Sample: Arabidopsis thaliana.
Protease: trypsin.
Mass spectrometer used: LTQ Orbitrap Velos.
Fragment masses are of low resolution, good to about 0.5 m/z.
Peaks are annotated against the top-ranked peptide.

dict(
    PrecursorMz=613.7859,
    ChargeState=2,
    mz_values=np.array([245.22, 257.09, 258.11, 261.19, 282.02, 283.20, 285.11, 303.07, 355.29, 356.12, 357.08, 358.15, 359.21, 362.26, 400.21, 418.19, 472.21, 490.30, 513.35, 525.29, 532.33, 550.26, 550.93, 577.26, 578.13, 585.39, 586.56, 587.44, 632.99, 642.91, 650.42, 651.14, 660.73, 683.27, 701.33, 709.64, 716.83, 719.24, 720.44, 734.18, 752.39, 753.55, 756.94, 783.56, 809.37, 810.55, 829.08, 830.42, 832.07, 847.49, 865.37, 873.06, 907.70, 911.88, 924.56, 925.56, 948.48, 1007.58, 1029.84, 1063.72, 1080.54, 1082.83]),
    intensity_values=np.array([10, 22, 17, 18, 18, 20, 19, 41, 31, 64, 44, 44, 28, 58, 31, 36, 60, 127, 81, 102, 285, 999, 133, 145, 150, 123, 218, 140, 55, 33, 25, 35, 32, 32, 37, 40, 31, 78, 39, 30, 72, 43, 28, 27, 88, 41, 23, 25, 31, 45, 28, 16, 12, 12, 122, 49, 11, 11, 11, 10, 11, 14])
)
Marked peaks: y2 = 261.19 | y3 = 362.26 | y4 = 490.30 | y6 = 752.39 | y7 = 809.37 | y8 = 924.56 | y9++ = 513.35 | y11++ = 585.39 | b4 = 303.07 | b5 = 418.19 | b9 = 865.37 | y4-H2O = 472.21 | b4-H2O = 285.11 | b5-H2O = 400.21 | b8-H2O = 719.24 | b9-H2O = 847.49 | y6 13C = 753.55 | y7 13C = 810.55 | y8 13C = 925.56
Sequence: GSGTN(+0.98)GYVQTNK
Reliability: very high, 99%
Modified residues: deamidation on N5 | Chemical formula: C50H79N15O21 | Share of listed intensity explained: 27% | Bonds covered: 8 of 11 | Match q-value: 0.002 | Residues the ladder does not order: S2-G3, Y7-V8, N11-K12